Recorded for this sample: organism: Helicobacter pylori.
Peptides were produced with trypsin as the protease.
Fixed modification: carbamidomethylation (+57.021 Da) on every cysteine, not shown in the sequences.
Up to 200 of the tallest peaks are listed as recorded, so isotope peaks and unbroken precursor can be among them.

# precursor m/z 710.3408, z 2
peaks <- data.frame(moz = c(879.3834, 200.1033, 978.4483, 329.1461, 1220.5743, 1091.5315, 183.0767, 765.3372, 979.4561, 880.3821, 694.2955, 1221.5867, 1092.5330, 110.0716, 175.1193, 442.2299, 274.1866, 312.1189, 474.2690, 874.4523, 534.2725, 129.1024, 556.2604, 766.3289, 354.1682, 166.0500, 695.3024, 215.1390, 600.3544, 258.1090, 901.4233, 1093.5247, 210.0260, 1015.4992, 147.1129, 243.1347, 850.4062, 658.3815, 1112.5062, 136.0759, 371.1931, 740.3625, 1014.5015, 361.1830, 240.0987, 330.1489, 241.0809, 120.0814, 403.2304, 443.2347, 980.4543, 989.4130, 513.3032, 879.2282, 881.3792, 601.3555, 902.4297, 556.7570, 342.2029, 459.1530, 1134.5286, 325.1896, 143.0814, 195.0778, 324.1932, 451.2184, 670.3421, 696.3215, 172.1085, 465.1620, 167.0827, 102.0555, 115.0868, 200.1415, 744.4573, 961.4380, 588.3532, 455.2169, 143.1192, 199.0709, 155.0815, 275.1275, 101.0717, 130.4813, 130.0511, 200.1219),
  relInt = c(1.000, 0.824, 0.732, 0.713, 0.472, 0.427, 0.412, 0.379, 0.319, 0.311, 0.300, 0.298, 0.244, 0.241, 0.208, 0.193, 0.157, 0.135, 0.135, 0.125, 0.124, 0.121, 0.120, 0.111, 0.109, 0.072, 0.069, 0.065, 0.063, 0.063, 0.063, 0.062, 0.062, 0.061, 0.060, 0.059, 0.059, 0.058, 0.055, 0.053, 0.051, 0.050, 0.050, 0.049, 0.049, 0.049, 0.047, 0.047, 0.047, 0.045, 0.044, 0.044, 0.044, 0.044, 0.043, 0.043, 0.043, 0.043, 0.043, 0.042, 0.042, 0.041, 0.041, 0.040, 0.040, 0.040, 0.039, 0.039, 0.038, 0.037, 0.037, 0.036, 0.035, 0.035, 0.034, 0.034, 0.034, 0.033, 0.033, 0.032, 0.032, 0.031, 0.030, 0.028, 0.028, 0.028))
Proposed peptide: AQELVNACMEVR
Match confidence: 0.99
Next best: none
Modified residues: only the fixed ones
Precursor mass error: +1.7 ppm
Cleavages seen: 10 of 11
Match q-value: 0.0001
Observed mass: 1418.667 Da
Order taken from the database: A1-Q2
Peak labels: 101.0717 Imm-Q, 102.0555 Imm-E, 172.1085 a2, 175.1193 y1, 183.0767 b2-NH3, 200.1033 b2, 215.1390 internal EL-CO, 240.0987 internal QE-H2O, 243.1347 internal EL, 258.1090 internal QE, 274.1866 y2, 312.1189 b3-NH3, 324.1932 internal ELV-H2O, 329.1461 b3, 330.1489 b3 isotope, 342.2029 internal ELV, 371.1931 internal QEL, 403.2304 y3, 442.2299 b4, 443.2347 b4 isotope, 534.2725 y4, 694.2955 y5, 695.3024 y5 isotope, 765.3372 y6, 879.3834 y7, 880.3821 y7 isotope, 881.3792 y7 2nd isotope, 978.4483 y8, 979.4561 y8 isotope, 980.4543 y8 2nd isotope, 1091.5315 y9, 1092.5330 y9 isotope, 1220.5743 y10, 1221.5867 y10 isotope